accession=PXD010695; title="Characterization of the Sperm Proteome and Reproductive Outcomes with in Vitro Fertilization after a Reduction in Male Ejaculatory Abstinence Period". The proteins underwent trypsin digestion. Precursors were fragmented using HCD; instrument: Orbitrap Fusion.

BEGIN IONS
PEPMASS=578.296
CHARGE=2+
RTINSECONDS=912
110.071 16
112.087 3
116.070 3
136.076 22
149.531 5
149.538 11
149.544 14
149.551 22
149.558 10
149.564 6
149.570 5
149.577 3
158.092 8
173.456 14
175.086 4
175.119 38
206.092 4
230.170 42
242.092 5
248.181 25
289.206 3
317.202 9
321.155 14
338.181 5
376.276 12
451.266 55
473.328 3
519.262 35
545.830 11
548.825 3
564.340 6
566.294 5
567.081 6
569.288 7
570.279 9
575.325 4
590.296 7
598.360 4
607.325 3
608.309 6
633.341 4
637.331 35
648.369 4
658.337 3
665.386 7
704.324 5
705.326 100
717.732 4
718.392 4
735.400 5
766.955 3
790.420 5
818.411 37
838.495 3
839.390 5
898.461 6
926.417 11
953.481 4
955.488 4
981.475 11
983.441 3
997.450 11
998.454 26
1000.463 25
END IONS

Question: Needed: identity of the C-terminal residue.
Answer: It is arginine (R).

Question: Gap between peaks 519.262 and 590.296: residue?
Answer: Between the peaks lies a gap of 71.034, matching alanine (A), for which the residue mass is 71.037.

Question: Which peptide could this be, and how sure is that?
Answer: {"[+229.1629]-SSDAN[+0.9840]LYR": "firm, 99%"}

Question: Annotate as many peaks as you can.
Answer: 705.33 b5 | 451.27 y3 | 230.17 cleaved tag | 175.12 y1 | 818.41 b6 | 519.26 b3 | 637.33 y5 | 136.08 immonium Y | 321.16 y2-NH3 | 981.48 b7 | 317.20 b1 | 158.09 y1-NH3 | 569.29 precursor-H2O 2+ | 590.30 b4 | 790.42 a6 | 839.39 y7 | 566.29 y4 | 338.18 y2 | 953.48 a7 | 289.21 a1 | 112.09 immonium R-NH3